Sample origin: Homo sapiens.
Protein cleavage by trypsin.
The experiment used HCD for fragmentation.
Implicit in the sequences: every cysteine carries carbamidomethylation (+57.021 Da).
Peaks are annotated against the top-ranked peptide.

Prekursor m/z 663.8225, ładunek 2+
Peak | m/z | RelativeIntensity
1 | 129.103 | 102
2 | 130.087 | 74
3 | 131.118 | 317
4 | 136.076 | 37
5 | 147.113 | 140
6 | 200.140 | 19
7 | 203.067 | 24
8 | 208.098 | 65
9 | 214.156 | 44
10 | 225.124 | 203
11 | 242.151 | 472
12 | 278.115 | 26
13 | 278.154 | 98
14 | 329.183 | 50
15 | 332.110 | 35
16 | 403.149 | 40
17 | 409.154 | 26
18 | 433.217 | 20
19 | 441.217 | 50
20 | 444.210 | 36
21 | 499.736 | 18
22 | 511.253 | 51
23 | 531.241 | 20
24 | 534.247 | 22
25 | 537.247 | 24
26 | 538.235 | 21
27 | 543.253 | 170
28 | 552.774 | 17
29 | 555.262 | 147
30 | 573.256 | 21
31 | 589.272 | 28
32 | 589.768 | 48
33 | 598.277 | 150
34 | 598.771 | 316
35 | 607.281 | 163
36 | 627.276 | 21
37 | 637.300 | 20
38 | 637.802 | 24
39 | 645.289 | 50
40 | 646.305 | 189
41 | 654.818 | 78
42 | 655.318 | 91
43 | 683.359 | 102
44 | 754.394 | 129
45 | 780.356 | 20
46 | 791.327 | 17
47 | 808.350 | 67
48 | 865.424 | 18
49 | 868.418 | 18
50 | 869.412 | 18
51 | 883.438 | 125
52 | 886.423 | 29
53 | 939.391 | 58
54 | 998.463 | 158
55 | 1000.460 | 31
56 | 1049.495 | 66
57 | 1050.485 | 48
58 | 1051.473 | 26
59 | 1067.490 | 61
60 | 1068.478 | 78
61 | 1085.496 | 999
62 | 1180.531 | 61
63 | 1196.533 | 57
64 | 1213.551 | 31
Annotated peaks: 147.113 is y1 +K; 278.154 is y2 +M; 441.217 is y3 +Y; 555.262 is y4 +N; 683.359 is y5 +K; 754.394 is y6 +A; 883.438 is y7 +E; 998.463 is y8 +D; 499.736 is y8^2+; 1085.496 is y9 +S; 543.253 is y9^2+; 1213.551 is y10 +Q; 607.281 is y10^2+; 242.151 is b2 +LQ; 329.183 is b3 +S; 444.210 is b4 +D; 573.256 is b5 +E; 886.423 is b8 +AKN; 1049.495 is b9 +Y; 1180.531 is b10 +M; 129.103 is y1-18; 130.087 is y1-17; 537.247 is y4-18; 538.235 is y4-17; 865.424 is y7-18; 433.217 is y7-18^2+; 1067.490 is y9-18; 1068.478 is y9-17; 534.247 is y9-18^2+; 1196.533 is y10-17; 598.277 is y10-18^2+; 598.771 is y10-17^2+; 225.124 is b2-17; 868.418 is b8-18; 214.156 is a2; 654.818 is precursor-18^2+; 200.140 is int AK; 203.067 is int SD; 278.115 is int NY; 332.110 is int SDE; 403.149 is int SDEA; 409.154 is int NYM; 136.076 is immonium Y; 655.318 is precursor-18^2+ isotope
Leading candidate: LQSDEAKNYMK
Estimated probability: 99%
Competing matches: none found
Chemical formula: C56H91N15O20S; Mass error: +1.4 ppm; Matched intensity: 80%; Residues the ladder does not order: none